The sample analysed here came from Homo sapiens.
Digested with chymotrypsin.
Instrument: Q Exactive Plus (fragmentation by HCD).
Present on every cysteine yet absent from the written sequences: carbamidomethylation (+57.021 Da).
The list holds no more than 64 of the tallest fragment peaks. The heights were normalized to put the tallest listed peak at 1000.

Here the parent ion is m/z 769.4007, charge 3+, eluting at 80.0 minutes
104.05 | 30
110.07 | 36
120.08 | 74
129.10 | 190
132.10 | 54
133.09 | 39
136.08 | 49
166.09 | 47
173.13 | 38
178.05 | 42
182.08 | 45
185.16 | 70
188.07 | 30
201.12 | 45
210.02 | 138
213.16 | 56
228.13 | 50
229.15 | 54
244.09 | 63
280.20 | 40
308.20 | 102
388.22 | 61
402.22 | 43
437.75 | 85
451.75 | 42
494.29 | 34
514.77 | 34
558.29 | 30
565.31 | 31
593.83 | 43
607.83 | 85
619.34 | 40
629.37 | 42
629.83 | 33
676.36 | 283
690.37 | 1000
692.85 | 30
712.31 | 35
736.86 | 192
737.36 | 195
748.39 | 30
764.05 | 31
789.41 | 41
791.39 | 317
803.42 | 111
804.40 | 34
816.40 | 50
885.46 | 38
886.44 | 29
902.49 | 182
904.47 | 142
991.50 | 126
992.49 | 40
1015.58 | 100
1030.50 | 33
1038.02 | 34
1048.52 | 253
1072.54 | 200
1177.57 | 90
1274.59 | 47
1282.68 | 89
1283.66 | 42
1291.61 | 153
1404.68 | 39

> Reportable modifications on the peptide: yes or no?
None to report.

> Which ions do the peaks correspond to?
132.10 = y1; 619.34 = y5; 676.36 = y6; 791.39 = y7; 904.47 = y8; 991.50 = y9; 1048.52 = y10; 1177.57 = y11; 1291.61 = y12; 1404.68 = y13; 129.10 = b2^2+; 402.22 = b7^2+; 902.49 = b8; 451.75 = b8^2+; 1015.58 = b9; 565.31 = b10^2+; 629.83 = b11^2+; 1274.59 = y12-17; 885.46 = b8-17; 692.85 = b13-18^2+; 886.44 = b17-17^2+; 173.13 = internal SL-28; 185.16 = internal IV-28; 201.12 = internal SL; 213.16 = internal IV; 228.13 = internal IN; 244.09 = internal NE; 104.05 = immonium M

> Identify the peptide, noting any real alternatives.
KKNMGMIVINEGSLDGTRETL 99%